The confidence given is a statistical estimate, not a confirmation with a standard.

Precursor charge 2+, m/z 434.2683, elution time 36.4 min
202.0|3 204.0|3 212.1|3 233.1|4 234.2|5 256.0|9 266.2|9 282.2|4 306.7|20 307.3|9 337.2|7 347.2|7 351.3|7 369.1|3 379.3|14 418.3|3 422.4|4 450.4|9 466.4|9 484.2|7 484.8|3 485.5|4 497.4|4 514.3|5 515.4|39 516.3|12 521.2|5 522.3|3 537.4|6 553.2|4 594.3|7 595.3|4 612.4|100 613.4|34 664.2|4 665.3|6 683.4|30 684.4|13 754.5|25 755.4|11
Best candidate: IAAPPALSK
Match probability: 0.99
Runners-up: -
PTMs: none
Formula: C40H70N10O11
Monoisotopic mass: 866.5226 Da
Error: -0.6 ppm
Intensity explained: 73%
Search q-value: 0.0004
Precursor neutral mass: 866.522 Da
Peptide ends: one end was not made by the enzyme
Order taken from the database: S8-K9
Labelled peaks: 612.4 [y6]; 515.4 [y5]; 613.4 [y6 13C]; 683.4 [y7]; 754.5 [y8]; 306.7 [y6++]; 684.4 [y7 13C]; 516.3 [y5 13C]; 755.4 [y8 13C]; 256.0 [b3]; 450.4 [b5]; 594.3 [y6-H2O]; 347.2 [y3]; 234.2 [y2]; 521.2 [b6]; 497.4 [y5-H2O]; 418.3 [y4]

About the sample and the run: Sample species: Arabidopsis thaliana. Experimental condition: genotype: DCS6 overexpression (YFP tag); treatment: immunoprecipitation bait DCS6 (YFP tag). Proteolytic enzyme: trypsin. Acquisition: HCD on Orbitrap Fusion. Fragment masses are of low resolution, good to about 0.5 m/z.